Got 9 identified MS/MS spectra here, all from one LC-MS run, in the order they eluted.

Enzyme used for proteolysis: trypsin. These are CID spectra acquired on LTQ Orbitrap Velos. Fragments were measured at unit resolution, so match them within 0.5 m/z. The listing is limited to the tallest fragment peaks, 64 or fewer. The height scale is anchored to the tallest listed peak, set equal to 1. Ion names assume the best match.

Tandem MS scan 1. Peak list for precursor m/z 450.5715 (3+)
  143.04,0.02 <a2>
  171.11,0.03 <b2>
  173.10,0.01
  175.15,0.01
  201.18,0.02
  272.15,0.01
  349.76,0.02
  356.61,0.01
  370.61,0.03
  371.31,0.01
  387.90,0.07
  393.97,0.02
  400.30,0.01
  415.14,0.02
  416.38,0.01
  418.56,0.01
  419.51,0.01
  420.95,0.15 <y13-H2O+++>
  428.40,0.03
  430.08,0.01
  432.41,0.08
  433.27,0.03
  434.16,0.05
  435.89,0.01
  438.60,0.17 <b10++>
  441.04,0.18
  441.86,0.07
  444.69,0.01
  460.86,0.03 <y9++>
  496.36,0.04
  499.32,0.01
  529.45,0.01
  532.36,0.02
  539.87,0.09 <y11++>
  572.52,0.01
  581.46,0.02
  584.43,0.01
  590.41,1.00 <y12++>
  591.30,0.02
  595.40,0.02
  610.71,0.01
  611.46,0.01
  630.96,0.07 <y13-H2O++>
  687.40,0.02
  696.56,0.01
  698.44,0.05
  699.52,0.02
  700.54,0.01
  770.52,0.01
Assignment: AVTSASTSLGDGRK
Conf.: 90%
Alternatives: n/a
Modifications: none
Theoretical neutral mass: 1348.6947 Da
Measured neutral mass: 1348.693 Da
Residues whose order the peaks leave open: A1-V2, S4-A5, S6-G10, D11-K14

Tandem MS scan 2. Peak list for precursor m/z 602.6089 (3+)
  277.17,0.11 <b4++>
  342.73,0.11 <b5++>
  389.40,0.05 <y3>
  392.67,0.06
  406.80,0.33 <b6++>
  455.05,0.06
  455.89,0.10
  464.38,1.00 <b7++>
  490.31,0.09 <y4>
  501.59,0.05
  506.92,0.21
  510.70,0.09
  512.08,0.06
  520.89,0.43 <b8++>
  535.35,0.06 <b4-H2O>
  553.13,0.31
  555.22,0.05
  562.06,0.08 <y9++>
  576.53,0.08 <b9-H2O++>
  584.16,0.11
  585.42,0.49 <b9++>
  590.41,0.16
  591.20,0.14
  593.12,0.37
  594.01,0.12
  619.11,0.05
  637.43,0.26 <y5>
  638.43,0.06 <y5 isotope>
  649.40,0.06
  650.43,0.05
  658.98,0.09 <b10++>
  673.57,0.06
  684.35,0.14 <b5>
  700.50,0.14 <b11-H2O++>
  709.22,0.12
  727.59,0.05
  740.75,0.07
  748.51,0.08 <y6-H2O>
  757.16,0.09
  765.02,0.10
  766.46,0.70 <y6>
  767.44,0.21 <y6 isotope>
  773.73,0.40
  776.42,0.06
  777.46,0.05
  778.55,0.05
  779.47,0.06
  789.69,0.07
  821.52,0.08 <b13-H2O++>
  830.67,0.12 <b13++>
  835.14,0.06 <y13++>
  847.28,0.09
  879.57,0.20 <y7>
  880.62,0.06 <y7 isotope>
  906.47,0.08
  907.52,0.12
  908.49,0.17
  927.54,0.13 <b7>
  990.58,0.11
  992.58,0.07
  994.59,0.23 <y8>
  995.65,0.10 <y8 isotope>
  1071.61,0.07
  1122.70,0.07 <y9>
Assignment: HYHDMQDIEFTIEK
Conf.: 99%
Alternatives: n/a
Modifications: none
Theoretical neutral mass: 1804.8090 Da
Measured neutral mass: 1804.805 Da
Residues whose order the peaks leave open: Y2-D4, I12-E13

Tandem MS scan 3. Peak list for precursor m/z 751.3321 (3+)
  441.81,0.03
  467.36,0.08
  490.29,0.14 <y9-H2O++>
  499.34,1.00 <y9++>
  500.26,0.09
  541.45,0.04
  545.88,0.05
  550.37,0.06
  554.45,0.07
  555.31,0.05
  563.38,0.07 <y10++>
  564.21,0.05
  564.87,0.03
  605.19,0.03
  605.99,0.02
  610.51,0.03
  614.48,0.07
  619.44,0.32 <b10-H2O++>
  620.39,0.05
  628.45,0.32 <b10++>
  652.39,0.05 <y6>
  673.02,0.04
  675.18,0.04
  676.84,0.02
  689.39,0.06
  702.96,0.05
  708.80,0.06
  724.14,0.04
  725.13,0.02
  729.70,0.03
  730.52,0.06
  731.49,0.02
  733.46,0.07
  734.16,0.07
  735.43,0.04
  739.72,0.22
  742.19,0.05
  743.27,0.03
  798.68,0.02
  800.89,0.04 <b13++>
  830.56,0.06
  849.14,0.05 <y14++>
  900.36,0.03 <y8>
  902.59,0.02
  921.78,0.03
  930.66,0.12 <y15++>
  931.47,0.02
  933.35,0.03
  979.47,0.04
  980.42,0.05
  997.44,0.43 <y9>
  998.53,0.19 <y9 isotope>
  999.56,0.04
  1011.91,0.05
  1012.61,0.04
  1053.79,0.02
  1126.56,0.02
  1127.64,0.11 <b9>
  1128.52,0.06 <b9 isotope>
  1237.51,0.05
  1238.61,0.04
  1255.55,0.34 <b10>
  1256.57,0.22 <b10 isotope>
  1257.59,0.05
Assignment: GATYYTHWFQPM[Oxidation]TGM[Oxidation]TAEK
Conf.: 99%
Alternatives: n/a
Modifications: oxidation on M12 and oxidation on M15
Theoretical neutral mass: 2250.9714 Da
Measured neutral mass: 2250.974 Da
Residues whose order the peaks leave open: G1-Y4, T6-F9, M12-T13, G14-K19

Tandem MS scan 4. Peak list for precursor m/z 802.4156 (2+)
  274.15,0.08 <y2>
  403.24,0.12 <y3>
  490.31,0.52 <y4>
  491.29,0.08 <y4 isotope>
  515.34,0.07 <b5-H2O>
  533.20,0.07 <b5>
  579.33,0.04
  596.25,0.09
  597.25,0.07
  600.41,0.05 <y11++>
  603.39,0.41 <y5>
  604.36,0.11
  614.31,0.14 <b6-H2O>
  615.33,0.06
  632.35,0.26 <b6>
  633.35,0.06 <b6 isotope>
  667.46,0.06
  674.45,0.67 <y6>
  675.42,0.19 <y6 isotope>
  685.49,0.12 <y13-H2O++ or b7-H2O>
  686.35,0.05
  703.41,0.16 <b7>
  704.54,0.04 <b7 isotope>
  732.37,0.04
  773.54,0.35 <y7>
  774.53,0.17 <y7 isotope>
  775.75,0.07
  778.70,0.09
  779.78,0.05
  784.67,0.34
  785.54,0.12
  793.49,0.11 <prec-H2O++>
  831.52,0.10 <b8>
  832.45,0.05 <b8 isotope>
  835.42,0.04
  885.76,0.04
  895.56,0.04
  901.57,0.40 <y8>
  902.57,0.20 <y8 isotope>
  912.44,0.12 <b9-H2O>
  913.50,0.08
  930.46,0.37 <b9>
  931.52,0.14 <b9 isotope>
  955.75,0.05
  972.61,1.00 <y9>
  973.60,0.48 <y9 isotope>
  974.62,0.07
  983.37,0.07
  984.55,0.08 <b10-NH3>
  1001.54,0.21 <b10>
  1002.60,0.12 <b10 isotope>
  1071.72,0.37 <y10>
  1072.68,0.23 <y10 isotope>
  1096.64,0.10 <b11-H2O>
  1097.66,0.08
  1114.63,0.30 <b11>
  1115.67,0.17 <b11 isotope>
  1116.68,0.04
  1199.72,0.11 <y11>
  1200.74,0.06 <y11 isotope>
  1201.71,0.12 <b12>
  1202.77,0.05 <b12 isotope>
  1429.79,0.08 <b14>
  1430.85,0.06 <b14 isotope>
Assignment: TDSTQVAQVALSEVR
Conf.: 99%
Alternatives: n/a
Modifications: none
Theoretical neutral mass: 1602.8213 Da
Measured neutral mass: 1602.817 Da
Residues whose order the peaks leave open: T1-T4

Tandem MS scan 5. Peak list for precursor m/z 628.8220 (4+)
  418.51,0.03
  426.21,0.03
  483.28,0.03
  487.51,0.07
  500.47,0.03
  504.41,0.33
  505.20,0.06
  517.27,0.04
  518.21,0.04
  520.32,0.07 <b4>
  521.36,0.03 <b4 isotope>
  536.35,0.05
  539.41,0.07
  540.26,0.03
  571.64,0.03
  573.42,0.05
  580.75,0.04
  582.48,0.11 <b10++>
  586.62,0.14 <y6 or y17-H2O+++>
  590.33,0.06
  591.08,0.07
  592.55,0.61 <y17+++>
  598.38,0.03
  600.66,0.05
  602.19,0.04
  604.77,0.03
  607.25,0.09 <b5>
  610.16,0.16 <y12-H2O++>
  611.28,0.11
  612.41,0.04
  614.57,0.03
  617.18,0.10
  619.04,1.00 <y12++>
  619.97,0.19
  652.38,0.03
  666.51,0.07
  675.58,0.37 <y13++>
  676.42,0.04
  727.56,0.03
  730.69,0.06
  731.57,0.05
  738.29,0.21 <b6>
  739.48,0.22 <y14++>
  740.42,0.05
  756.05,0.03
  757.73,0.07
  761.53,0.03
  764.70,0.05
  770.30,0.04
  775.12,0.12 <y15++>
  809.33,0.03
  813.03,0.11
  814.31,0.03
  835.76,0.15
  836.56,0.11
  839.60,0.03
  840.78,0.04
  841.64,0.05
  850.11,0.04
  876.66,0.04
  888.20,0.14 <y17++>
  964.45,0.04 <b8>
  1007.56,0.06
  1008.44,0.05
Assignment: LKYDSMPEAQLGTLEIHGPIDGK
Conf.: 99%
Alternatives: n/a
Modifications: none
Theoretical neutral mass: 2511.2679 Da
Measured neutral mass: 2511.259 Da
Residues whose order the peaks leave open: L1-D4, P7-E8, G12-K23

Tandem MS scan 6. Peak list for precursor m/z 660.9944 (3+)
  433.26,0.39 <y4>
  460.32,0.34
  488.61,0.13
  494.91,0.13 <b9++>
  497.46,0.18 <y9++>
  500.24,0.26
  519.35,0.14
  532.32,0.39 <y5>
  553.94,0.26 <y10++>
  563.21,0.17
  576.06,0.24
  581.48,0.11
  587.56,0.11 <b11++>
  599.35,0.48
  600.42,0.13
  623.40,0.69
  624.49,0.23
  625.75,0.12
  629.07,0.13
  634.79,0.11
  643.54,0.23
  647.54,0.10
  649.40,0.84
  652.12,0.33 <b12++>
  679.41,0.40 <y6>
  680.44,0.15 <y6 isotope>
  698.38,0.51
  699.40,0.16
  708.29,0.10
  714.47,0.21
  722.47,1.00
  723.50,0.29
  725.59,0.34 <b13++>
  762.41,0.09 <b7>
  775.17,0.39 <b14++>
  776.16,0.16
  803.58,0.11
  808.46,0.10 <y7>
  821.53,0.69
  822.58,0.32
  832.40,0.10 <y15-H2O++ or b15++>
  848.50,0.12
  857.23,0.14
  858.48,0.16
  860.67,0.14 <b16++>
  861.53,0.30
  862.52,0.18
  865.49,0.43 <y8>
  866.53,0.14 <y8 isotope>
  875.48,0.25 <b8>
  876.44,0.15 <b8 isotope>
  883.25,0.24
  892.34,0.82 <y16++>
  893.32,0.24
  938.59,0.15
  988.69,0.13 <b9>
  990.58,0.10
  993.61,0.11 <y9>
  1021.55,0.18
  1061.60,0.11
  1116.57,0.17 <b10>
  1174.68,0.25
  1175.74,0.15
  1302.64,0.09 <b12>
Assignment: VVTMSEDILQGEFVNGSR
Conf.: 99%
Alternatives: n/a
Modifications: none
Theoretical neutral mass: 1979.9622 Da
Measured neutral mass: 1979.961 Da
Residues whose order the peaks leave open: T3-D7, N15-G16, S17-R18

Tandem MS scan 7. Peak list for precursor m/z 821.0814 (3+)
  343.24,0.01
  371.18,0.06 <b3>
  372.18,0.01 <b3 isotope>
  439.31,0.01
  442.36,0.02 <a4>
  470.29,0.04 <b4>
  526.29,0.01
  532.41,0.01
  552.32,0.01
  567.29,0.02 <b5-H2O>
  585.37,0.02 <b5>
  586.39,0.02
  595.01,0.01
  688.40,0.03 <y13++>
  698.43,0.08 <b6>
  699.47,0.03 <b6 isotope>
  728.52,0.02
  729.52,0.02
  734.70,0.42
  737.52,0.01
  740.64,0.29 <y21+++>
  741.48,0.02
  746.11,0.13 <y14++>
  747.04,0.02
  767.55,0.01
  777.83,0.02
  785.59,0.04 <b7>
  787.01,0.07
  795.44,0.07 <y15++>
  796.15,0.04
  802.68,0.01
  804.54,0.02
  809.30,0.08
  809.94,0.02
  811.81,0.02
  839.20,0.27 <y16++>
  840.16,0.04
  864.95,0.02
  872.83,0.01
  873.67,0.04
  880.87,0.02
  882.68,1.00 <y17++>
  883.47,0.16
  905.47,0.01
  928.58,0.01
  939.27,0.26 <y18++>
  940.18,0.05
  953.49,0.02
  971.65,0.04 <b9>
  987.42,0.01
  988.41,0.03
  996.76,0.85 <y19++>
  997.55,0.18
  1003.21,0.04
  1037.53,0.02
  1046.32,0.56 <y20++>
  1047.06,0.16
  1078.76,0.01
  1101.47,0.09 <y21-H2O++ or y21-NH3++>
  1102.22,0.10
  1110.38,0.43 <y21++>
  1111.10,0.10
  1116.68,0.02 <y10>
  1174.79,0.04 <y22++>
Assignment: LEQVDISSVDSTALDDLKAEQGK
Conf.: 99%
Alternatives: n/a
Modifications: none
Theoretical neutral mass: 2460.2231 Da
Measured neutral mass: 2460.222 Da
Residues whose order the peaks leave open: S11-A13, L14-K23

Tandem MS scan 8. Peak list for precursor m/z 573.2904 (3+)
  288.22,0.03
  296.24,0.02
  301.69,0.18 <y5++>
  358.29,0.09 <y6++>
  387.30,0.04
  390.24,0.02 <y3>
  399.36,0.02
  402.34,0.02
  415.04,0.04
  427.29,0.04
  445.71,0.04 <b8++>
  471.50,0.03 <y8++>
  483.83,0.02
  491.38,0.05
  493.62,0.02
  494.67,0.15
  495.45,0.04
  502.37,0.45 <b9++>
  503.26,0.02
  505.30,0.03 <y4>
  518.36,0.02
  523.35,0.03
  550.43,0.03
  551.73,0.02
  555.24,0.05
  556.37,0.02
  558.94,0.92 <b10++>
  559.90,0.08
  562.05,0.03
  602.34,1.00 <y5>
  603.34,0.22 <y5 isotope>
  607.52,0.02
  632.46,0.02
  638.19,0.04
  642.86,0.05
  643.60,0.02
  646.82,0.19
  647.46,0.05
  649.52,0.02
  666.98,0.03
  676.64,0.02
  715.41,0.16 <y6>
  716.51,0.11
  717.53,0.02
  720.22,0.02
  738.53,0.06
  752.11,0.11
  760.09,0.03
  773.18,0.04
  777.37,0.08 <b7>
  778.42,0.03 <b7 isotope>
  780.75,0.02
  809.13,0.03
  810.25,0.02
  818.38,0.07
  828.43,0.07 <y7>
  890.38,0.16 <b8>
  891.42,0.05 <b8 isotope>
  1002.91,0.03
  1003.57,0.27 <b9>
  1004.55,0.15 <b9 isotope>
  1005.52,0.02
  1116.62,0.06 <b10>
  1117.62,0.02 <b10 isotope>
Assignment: WGGEEFAIILPDTNR
Conf.: 99%
Alternatives: n/a
Modifications: none
Theoretical neutral mass: 1716.8471 Da
Measured neutral mass: 1716.849 Da
Residues whose order the peaks leave open: W1-A7, T13-R15

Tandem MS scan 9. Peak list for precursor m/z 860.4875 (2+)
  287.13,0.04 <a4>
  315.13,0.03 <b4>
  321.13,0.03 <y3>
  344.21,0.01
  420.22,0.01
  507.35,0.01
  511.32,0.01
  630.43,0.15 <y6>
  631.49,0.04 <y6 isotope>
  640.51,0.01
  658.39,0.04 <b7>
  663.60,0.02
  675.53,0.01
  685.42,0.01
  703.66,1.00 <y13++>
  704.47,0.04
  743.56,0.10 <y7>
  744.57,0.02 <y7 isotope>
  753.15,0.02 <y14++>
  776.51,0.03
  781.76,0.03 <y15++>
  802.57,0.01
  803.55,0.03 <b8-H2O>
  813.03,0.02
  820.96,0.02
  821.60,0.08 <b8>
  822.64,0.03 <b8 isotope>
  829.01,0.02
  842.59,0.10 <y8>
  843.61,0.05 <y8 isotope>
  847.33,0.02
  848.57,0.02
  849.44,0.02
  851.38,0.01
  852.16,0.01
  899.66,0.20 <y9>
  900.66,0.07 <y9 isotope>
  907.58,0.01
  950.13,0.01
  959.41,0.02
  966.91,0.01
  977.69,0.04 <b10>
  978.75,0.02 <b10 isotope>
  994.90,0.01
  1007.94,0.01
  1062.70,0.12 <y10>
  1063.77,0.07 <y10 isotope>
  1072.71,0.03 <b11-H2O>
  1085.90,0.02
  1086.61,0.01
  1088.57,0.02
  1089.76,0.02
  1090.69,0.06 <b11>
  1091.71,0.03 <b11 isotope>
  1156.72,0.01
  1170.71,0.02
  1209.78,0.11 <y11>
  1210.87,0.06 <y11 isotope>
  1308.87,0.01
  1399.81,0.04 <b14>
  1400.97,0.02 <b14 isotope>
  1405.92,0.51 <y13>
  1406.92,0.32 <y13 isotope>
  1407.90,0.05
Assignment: SAGVPVFYGVLPLVSSK
Conf.: 99%
Alternatives: n/a
Modifications: none
Theoretical neutral mass: 1718.9607 Da
Measured neutral mass: 1718.960 Da
Residues whose order the peaks leave open: S1-A2, P5-V6, P12-V14, S15-K17